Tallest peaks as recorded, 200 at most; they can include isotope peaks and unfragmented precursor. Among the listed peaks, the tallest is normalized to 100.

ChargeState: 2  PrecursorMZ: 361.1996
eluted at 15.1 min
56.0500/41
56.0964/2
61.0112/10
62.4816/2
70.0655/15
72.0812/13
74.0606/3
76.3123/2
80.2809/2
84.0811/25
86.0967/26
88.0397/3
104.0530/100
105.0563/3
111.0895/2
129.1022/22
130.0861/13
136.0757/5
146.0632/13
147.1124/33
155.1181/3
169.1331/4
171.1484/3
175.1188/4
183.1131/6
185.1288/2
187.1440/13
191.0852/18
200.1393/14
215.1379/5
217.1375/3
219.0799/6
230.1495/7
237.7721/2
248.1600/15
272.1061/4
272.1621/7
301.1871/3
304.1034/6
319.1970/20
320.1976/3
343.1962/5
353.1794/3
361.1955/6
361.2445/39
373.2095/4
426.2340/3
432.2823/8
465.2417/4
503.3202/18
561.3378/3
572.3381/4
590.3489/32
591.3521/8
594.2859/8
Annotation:
- 74.0606: immonium T
- 84.0811: immonium K-17
- 86.0967: immonium L/I
- 104.0530: immonium M
- 105.0563: immonium M M+1
- 129.1022: y_1-18
- 130.0861: y_1-17
- 147.1124: y_1
- 185.1288: AI internal
- 191.0852: a_2
- 219.0799: b_2
- 230.1495: y_2-18
- 248.1600: y_2
- 272.1061: b_3-18
- 272.1621: SAI internal
- 301.1871: y_3-18
- 319.1970: y_3
- 320.1976: y_3 M+1
- 343.1962: SAIA internal
- 361.1955: parent^2
- 432.2823: y_4
- 503.3202: y_5
- 572.3381: y_6-18
- 590.3489: y_6
- 591.3521: y_6 M+1
Sequence: MSAIATK [0.99]
Modified residues: none; Molecular formula: C30H56N8O10S; Calculated monoisotopic mass: 720.3840 Da; Precursor mass error: +0.9 ppm; Share of listed intensity explained: 62%; Backbone bonds with an ion: 6 of 6; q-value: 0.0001; Measured neutral mass: 720.385 Da; Residues the ladder does not order: none

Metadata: The sample was prepared from Maribacter sp. MAR_2009_72. Recorded for this sample: strain: MAR_2009_72 (DSM 29384); material: cells; medium: HaHa_100V with 0.3 g/L casamino acids; treatment: galactose; dose: 2 g/L; time: harvest at OD600 0.25. The enzyme used for digestion was trypsin. Spectra were recorded on Q Exactive HF using HCD fragmentation.